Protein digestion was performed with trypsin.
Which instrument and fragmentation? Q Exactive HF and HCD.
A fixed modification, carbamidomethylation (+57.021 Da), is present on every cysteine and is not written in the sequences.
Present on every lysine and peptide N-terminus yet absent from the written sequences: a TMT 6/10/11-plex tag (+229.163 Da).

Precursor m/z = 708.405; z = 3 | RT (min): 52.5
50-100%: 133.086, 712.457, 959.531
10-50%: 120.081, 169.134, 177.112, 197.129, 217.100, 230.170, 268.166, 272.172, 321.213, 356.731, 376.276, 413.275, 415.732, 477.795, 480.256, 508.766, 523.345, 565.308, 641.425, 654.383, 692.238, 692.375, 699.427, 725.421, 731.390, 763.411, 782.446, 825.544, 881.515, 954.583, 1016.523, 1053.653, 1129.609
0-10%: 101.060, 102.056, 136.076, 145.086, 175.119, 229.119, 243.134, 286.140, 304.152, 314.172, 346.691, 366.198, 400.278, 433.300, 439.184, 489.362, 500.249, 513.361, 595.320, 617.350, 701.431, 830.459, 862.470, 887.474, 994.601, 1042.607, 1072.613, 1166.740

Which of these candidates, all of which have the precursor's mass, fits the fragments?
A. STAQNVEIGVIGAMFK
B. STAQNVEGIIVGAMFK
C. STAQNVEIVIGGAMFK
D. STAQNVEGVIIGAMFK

It is B, STAQNVEGIIVGAMFK.

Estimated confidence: confident
Ions assigned: 102.056 = imm. E, 120.081 = imm. F, 230.170 = cleaved tag, 286.140 = int VEG, 376.276 = y1, 523.345 = y2, 617.350 = b4, 654.383 = y3, 725.421 = y4, 731.390 = b5, 782.446 = y5, 830.459 = b6, 881.515 = y6, 994.601 = y7, 1016.523 = b8, 1129.609 = b9